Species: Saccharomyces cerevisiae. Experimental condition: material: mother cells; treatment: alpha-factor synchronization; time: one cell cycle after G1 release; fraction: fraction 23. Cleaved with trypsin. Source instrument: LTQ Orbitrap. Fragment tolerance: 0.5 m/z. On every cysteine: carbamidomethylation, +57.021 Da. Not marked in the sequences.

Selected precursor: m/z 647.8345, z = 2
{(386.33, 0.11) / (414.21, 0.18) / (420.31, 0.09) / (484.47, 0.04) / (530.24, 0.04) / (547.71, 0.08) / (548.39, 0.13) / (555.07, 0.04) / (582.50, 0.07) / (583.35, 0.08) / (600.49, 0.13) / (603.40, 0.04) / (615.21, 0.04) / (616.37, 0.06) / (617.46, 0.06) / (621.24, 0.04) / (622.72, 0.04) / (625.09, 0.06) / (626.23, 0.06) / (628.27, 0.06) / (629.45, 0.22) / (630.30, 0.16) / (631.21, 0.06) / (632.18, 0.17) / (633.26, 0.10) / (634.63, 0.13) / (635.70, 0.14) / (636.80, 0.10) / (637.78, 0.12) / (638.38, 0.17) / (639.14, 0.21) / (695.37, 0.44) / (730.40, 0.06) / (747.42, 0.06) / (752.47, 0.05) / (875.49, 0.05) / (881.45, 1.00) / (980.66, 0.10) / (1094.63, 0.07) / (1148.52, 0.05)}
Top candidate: LSNVWFQCLK
Conf.: 99%
Mods: only the fixed ones | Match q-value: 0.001 | From protein: Exportin-T (LOS1, P33418) | Protein positions: 205-214 | Species: Saccharomyces cerevisiae | Measured neutral mass: 1293.654 Da
Interpreted peaks: a4 = 386.33 | b4 = 414.21 | y3 = 420.31 | y4-H2O = 530.24 | y4 = 548.39 | b5-NH3 = 583.35 | b5 = 600.49 | precursor-H2O^2 = 639.14 | y5 = 695.37 | b6-NH3 = 730.40 | b6 = 747.42 | b7 = 875.49 | y6 = 881.45 | y7 = 980.66 | y8 = 1094.63 | b9 = 1148.52